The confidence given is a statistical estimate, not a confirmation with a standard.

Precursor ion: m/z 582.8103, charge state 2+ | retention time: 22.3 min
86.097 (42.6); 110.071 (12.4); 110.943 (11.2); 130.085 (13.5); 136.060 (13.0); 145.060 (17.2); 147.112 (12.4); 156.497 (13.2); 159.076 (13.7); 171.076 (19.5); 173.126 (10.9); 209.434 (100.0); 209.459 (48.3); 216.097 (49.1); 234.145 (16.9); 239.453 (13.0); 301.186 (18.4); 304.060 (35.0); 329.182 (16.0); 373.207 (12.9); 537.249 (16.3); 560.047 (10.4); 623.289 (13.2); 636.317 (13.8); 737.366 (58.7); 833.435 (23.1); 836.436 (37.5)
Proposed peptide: SGALVTVTSDSK, 0.99
Modifications: none; Formula: C48H85N13O20; Calculated monoisotopic mass: 1163.6034 Da; Error: +2.3 ppm; Cleavages seen: 8 of 11; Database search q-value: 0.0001; Residues the ladder does not order: S1-G2, T8-D10
Assigned peaks: 737.366 y7+, 216.097 b3+, 86.097 L/I immonium, 836.436 y8+, 301.186 a4+, 145.060 b2+, 234.145 y2+, 537.249 y5+, 329.182 b4+, 636.317 y6+, 130.085 y1-NH3+, 147.112 y1+

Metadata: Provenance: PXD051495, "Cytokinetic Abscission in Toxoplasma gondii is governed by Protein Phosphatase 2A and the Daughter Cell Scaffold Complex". Biological source: Toxoplasma gondii. Proteins were proteolysed with trypsin. Data acquired on Q Exactive HF.